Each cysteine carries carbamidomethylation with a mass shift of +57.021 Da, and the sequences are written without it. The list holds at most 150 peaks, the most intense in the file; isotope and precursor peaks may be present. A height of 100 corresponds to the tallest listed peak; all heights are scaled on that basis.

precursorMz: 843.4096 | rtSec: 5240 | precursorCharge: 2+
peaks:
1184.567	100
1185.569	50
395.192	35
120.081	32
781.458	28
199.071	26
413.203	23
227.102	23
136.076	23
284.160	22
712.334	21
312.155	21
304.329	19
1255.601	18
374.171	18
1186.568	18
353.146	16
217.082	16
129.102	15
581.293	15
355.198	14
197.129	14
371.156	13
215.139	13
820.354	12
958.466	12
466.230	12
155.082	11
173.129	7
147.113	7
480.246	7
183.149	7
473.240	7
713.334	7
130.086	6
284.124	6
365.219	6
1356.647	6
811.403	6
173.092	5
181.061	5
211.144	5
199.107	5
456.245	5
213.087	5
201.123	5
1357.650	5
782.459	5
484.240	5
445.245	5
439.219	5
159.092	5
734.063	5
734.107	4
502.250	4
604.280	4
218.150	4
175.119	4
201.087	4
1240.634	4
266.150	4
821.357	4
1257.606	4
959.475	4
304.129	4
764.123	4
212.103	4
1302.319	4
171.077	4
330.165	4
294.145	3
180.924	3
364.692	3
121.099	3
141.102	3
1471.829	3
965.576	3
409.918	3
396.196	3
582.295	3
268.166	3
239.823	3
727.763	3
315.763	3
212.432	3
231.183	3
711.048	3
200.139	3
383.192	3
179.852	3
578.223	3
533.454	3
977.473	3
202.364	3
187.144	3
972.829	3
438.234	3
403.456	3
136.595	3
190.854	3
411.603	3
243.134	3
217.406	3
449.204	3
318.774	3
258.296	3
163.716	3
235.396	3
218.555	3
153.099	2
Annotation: none
Rank 1: none found
Measured neutral mass: 1684.805 Da

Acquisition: Digested with trypsin. These spectra were measured on Q Exactive.